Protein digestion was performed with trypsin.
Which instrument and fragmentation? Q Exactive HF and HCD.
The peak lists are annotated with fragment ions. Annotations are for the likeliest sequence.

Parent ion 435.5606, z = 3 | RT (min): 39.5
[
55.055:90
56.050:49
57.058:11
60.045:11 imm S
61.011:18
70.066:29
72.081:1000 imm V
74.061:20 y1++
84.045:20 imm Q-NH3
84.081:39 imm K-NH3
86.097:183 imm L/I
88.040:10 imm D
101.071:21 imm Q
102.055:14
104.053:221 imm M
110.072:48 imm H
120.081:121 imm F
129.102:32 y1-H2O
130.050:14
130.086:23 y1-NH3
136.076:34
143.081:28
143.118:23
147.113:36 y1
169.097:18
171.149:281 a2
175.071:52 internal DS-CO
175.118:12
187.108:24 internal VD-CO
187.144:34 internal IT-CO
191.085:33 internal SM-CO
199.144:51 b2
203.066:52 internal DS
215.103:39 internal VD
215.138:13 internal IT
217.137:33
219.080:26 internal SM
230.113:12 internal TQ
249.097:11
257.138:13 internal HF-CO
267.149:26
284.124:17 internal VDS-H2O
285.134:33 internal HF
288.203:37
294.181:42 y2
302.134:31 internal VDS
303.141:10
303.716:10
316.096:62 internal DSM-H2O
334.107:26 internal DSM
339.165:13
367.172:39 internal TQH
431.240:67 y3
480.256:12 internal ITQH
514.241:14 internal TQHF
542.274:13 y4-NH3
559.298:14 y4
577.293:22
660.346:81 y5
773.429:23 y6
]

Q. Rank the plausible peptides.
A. VVDSMITQHFK, 0.99

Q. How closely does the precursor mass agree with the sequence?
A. Taking 435.5604 as the calculated m/z, the error equals +0.4 ppm.

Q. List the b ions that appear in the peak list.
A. b2.